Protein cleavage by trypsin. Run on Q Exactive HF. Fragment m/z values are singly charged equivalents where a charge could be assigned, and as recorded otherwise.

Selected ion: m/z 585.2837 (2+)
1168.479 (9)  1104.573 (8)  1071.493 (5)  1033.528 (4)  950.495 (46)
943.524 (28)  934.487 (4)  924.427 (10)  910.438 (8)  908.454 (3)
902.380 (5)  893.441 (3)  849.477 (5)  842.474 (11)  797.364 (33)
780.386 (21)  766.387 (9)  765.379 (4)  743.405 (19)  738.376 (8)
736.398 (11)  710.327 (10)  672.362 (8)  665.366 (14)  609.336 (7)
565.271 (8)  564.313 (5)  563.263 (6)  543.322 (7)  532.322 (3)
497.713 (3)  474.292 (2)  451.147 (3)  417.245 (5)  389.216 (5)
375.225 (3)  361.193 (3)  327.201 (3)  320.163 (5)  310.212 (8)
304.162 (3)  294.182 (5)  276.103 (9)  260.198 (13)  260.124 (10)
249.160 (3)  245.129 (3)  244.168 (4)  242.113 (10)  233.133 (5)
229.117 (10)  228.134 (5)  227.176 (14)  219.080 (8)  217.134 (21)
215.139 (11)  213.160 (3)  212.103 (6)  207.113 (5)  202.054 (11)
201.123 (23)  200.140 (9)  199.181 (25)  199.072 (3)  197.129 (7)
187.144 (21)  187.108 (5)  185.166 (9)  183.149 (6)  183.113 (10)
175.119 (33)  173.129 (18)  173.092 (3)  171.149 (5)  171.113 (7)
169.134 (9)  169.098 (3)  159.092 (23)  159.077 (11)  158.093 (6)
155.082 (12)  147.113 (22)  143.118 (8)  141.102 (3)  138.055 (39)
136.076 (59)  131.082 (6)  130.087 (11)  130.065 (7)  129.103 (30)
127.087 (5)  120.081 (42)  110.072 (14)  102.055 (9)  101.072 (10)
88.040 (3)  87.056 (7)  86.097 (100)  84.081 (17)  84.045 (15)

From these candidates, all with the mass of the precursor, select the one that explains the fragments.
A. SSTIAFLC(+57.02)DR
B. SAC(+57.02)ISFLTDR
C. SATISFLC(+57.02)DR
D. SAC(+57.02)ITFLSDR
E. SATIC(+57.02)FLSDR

Pick C, SATISFLC(+57.02)DR.

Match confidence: firm, 99%
Identified fragments: 175.12 is y1; 563.26 is y4; 710.33 is y5; 797.36 is y6; 910.44 is y7; 159.08 is b2; 260.12 is b3; 158.09 is y1-NH3; 242.11 is b3-H2O; 131.08 is a2; 86.10 is imm(L/I); 88.04 is imm(D); 120.08 is imm(F)